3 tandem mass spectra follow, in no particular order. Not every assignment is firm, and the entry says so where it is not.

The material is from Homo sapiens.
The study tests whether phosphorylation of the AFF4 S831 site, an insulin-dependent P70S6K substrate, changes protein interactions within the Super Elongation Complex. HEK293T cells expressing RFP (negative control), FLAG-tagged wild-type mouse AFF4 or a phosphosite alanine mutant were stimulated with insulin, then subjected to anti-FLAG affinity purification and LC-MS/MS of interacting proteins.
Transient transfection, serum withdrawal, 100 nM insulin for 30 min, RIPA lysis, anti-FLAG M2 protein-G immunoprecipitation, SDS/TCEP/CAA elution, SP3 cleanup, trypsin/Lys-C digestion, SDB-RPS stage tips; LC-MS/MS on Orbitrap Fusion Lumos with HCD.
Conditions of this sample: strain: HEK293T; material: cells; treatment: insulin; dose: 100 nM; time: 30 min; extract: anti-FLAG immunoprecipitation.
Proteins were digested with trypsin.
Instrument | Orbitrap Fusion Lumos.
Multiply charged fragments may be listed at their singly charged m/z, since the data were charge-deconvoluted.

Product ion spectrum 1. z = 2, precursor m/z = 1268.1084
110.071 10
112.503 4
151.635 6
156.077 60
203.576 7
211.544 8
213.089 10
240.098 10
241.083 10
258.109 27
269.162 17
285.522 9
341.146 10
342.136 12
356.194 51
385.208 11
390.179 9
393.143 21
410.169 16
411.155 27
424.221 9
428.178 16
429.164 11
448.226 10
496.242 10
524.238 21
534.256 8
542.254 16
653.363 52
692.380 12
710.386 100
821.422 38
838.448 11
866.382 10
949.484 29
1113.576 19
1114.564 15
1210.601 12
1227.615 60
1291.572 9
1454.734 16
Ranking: {"QETSLSGSQYNINFQQGPSISLH": 0.90}
Formula: C109H167N31O39 | Precursor mass error: -0.6 ppm | Matched intensity: 72% | Cleavages seen: 10 of 22 | Measured neutral mass: 2534.202 Da
Labelled peaks:
110.071 10 Imm-H
112.503 4 n/a
151.635 6 n/a
156.077 60 y1
203.576 7 n/a
211.544 8 n/a
213.089 10 n/a
240.098 10 b2-H2O
241.083 10 b2-NH3
258.109 27 b2
269.162 17 y2
285.522 9 n/a
341.146 10 b3-H2O
342.136 12 n/a
356.194 51 y3
385.208 11 internal PSIS
390.179 9 internal NFQ
393.143 21 n/a
410.169 16 n/a
411.155 27 n/a
424.221 9 n/a
428.178 16 b4-H2O
429.164 11 b4-NH3
448.226 10 n/a
496.242 10 n/a
524.238 21 n/a
534.256 8 n/a
542.254 16 n/a
653.363 52 y6
692.380 12 y7-H2O
710.386 100 y7
821.422 38 y8-NH3
838.448 11 y8
866.382 10 n/a
949.484 29 y9-NH3
1113.576 19 y10
1114.564 15 n/a
1210.601 12 n/a
1227.615 60 y11
1291.572 9 b12-NH3
1454.734 16 y13

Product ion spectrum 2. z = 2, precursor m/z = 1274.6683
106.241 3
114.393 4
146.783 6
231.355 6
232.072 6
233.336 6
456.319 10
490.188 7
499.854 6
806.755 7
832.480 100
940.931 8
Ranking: unidentified
Measured neutral mass: 2547.322 Da

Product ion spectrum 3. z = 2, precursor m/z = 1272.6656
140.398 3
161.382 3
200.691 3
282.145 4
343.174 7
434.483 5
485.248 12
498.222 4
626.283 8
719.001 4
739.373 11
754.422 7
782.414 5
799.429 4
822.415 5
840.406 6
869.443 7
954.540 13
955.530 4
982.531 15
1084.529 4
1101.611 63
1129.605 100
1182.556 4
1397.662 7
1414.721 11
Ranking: no confident match
Measured neutral mass: 2543.317 Da